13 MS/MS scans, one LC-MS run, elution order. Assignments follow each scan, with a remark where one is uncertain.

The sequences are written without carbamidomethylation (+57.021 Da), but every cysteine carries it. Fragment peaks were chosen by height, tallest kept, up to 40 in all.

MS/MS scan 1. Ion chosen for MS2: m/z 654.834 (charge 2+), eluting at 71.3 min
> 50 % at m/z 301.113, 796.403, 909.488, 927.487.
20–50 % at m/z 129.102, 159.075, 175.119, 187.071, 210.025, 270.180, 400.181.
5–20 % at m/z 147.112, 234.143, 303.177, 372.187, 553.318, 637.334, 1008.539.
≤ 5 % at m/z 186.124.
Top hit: DANVIN[Deamidated]QHIQR
Probability: 70%
Other possibilities: DANVINQ[Deamidated]HIQR, probability 30%
Positional isomers that this scan does not fully resolve.
Neutral mass: 1307.653 Da
Ion assignments (top candidate):
159.075  a2
175.119  y1
187.071  b2
301.113  b3
303.177  y2
372.187  a4
400.181  b4
553.318  y4
796.403  y6
909.488  y7

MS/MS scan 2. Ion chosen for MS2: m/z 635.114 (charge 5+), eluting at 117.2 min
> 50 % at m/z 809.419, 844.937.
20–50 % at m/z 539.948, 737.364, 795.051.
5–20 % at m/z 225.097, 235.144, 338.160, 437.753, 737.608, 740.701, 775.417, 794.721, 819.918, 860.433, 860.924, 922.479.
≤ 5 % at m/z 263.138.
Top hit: SHLAEHLYDGETERDSNVLEVHVNHLR via the M+2 peak
Probability: 60%
Neutral mass: 3170.534 Da (M+2 peak)
Ion assignments:
225.097  b2
338.160  b6++
437.753  y7++
775.417  y6
794.721  y20+++
795.051  y20+++ isotope

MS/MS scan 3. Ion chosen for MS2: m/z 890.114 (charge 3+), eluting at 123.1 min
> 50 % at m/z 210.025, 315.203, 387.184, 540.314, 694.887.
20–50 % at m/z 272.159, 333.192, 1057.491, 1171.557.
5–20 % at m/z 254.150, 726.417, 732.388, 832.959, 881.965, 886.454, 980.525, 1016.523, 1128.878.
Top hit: AIDSLGMKAEPIAAQDDGSASVPQPAK via the M+1 peak
Probability: 60%
Neutral mass: 2667.320 Da (M+1 peak)
Ion assignments:
272.159  a3
315.203  y3
387.184  b4
540.314  y5
726.417  y7
1016.523  b10
1171.557  y12

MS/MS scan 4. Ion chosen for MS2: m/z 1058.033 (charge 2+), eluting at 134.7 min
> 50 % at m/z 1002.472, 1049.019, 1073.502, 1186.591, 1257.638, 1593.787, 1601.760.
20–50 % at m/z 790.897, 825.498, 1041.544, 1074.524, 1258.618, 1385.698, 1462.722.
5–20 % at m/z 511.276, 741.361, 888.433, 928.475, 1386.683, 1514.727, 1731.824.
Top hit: AKLAESEQALANFTEQHAR via the M+1 peak
Probability: 99%
Theoretical neutral mass: 2113.0552 Da | Matched intensity: 64% | Neutral mass: 2114.051 Da (M+1 peak)
Ion assignments:
511.276  y4
741.361  y6
888.433  y7
928.475  b9
1002.472  y8
1041.544  b10
1049.019  precursor-NH3++
1073.502  y9
1186.591  y10
1257.638  y11
1385.698  y12
1514.727  y13
1601.760  y14
1731.824  b16

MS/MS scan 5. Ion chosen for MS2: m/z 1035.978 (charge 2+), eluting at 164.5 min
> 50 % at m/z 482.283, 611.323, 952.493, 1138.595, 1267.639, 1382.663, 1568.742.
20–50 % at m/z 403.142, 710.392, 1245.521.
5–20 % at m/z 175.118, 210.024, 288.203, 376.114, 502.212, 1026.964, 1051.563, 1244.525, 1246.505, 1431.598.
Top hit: VSDEAWDESVNQVEGHLR via the M+1 peak
Probability: 99%
Theoretical neutral mass: 2068.9450 Da | Matched intensity: 85% | Neutral mass: 2069.941 Da (M+1 peak)
Ion assignments:
175.118  y1
288.203  y2
403.142  internal SDEA
482.283  y4
502.212  b5
611.323  y5
710.392  y6
952.493  y8
1026.964  precursor-NH3++
1051.563  y9
1138.595  y10
1267.639  y11
1382.663  y12
1568.742  y13

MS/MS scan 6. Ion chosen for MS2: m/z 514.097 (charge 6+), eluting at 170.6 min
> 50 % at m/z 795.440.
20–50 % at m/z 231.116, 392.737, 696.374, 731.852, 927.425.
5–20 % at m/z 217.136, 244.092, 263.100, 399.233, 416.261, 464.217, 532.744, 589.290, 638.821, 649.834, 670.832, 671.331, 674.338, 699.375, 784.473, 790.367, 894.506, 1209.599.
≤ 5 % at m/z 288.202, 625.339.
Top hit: VKLVADWNKDEVAFDAVIHHGDSDQLR via the M+2 peak
Probability: 45%
Other possibilities: VKLVADWQKDDVAFDAVIHHGDSDQLR via the M+2 peak, probability 45%
More than one peptide fits the precursor and some of the fragments.
Neutral mass: 3078.538 Da (M+2 peak)
Ion assignments (top candidate):
244.092  internal DQ
263.100  internal FD
288.202  y2
399.233  y3-NH3
416.261  y3
464.217  y8++
532.744  y9++
589.290  y10++
638.821  y11++
649.834  b11++
674.338  y12++
699.375  b12++
731.852  y13++
790.367  y7
795.440  b7-NH3
927.425  y8

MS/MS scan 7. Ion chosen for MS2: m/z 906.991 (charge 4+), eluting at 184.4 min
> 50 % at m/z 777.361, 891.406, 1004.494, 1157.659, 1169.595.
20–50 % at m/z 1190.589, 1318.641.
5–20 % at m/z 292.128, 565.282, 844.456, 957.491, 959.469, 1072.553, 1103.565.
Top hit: RPGYVAVTLSLKPTGVAPGDVTDKQLDAVADLAER via the M+2 peak
Probability: 60%
Neutral mass: 3623.935 Da (M+2 peak)
Ion assignments:
844.456  b8
959.469  y9
1072.553  y10
1157.659  b11
1169.595  y23++

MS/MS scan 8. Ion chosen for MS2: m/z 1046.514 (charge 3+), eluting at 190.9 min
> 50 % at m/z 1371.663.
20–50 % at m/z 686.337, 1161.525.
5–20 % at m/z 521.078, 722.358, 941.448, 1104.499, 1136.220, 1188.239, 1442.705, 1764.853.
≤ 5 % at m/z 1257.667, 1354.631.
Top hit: KLSEVLQSDASVGESYAPIGYYENFNVR via the M+2 peak
Probability: 90%
Theoretical neutral mass: 3134.5197 Da | Matched intensity: 93% | Neutral mass: 3136.520 Da (M+2 peak)
Ion assignments:
686.337  y11++
722.358  b14++
941.448  y7
1104.499  y8
1161.525  y9
1257.667  b12
1354.631  y11-NH3
1371.663  y11
1442.705  y12
1764.853  b17

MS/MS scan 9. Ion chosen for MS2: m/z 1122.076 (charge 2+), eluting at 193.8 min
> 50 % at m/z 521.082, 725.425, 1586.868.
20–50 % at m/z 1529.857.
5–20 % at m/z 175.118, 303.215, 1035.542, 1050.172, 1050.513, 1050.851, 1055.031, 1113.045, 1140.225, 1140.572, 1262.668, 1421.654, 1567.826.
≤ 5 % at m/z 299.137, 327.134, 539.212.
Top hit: YYETVGPGLNIYFPPIDRK via the M+1 peak
Probability: 90%
Theoretical neutral mass: 2241.1470 Da | Matched intensity: 49% | Neutral mass: 2242.137 Da (M+1 peak)
Ion assignments:
299.137  a2
303.215  y2
327.134  b2
539.212  b4-H2O
725.425  y6
1035.542  y8
1113.045  precursor-NH3++
1262.668  y10
1529.857  y13
1586.868  y14

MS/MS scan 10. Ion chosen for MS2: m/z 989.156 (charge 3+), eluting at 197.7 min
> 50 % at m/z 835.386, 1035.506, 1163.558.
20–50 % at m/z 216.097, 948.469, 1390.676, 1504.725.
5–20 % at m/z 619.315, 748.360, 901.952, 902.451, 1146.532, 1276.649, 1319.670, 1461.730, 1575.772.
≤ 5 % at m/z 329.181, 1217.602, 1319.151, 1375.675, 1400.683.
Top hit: SQLGAVQN[Deamidated]RFDSTVANLQSISENSTAAR
Probability: 65%
Other possibilities: SQLGAVQ[Deamidated]NRFDSTVANLQSISENSTAAR, probability 20%
Positional isomers that this scan does not fully resolve.
Neutral mass: 2964.446 Da
Ion assignments (top candidate):
216.097  b2
329.181  b3
619.315  y6
748.360  y7
835.386  y8
901.952  b17++
902.451  b17++ isotope
948.469  y9
1035.506  y10
1146.532  y11-NH3
1163.558  y11
1217.602  b11
1276.649  y12
1319.151  y25++
1375.675  y26++
1390.676  y13
1461.730  y14
1504.725  b14
1575.772  b15

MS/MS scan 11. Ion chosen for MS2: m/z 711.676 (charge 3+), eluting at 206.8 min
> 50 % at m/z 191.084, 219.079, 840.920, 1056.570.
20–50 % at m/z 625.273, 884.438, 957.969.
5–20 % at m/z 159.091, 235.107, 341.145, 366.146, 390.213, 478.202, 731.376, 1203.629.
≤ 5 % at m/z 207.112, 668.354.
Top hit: AM[Oxidation]FSPGADHFPVVELEGWK
Probability: 50%
Other possibilities: SMFSPGADHFPVVELEGWK, probability 30%; SMFSAGPDHFPVVELEGWK, probability 10%
More than one peptide fits the precursor and some of the fragments.
Neutral mass: 2132.006 Da
Ion assignments (top candidate):
159.091  imm(W)
191.084  a2
207.112  internal FS-CO
219.079  b2
235.107  internal FS
341.145  internal PGAD
366.146  b3
390.213  y3
478.202  internal PGADH
625.273  internal PGADHF
840.920  y15++
884.438  y16++
957.969  y17++
1056.570  y9
1203.629  y10

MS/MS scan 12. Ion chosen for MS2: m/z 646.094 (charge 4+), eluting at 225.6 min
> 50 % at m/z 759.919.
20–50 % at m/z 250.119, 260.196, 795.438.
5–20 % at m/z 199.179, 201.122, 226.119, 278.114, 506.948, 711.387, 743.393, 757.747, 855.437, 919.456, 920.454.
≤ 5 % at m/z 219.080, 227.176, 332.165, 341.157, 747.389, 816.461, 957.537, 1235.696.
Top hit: NYLEWATALPWGVYGKDKLDLK via the M+1 peak
Probability: 90%
Theoretical neutral mass: 2579.3424 Da | Matched intensity: 62% | Neutral mass: 2580.347 Da (M+1 peak)
Ion assignments:
250.119  a2
260.196  y2
278.114  b2
341.157  internal PWG
506.948  y13+++
711.387  y12++
759.919  y13++
816.461  y14++
1235.696  y11

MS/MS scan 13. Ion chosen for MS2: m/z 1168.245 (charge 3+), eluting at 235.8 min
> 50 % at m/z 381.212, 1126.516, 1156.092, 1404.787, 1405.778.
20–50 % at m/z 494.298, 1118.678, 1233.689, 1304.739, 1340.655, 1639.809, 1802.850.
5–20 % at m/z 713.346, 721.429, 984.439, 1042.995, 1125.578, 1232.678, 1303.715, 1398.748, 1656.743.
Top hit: DSVHGPFDGTITIDEANNTITAN[Deamidated]GNLIQVIYAK
Probability: 85%
Theoretical neutral mass: 3501.7264 Da | Matched intensity: 57% | Neutral mass: 3501.713 Da
Ion assignments:
381.212  y3
494.298  y4
721.429  y6
984.439  b19-NH3++
1118.678  y10
1126.516  b11
1233.689  y11
1304.739  y12
1340.655  b13
1405.778  y13

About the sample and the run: The origin of the sample is Pseudomonas putida KT2440. Sample details: strain: PaW85 (KT2440 isogenic); material: whole cells; genotype: rluA deletion; medium: M9 glucose + casamino acids; time: mid-log phase. The proteins had been digested by trypsin. Acquired on LTQ Orbitrap XL.